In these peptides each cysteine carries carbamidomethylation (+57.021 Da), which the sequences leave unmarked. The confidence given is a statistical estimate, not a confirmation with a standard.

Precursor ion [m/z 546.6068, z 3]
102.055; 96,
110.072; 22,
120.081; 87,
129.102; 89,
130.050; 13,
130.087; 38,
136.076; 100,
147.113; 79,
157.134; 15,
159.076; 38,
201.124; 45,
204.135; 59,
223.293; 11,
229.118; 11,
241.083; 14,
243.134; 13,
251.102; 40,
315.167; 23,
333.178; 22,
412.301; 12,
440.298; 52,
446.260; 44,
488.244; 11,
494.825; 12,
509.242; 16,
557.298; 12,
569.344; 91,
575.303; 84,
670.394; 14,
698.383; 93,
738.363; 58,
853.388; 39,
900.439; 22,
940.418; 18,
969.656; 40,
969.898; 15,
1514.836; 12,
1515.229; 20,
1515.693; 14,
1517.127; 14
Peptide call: VRALEESN[Deamidated]YELEGK (very strong, 99%)
Modified residues: deamidation on N8 | Species: Homo sapiens | Observed mass: 1636.799 Da | Residues the ladder does not order: V1-L4
Assignments: 147.113 -> y1 | 204.135 -> y2 | 333.178 -> y3 | 446.260 -> y4 | 575.303 -> y5 | 738.363 -> y6 | 853.388 -> y7 | 940.418 -> y8 | 440.298 -> b4 | 569.344 -> b5 | 698.383 -> b6 | 900.439 -> b8 | 129.102 -> y1-H2O | 130.087 -> y1-NH3 | 315.167 -> y3-H2O | 557.298 -> y5-H2O | 412.301 -> a4 | 243.134 -> int. LE | 102.055 -> Imm-E | 136.076 -> Imm-Y

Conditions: Material from Homo sapiens was analysed. Digest: trypsin. The fragmentation method was HCD.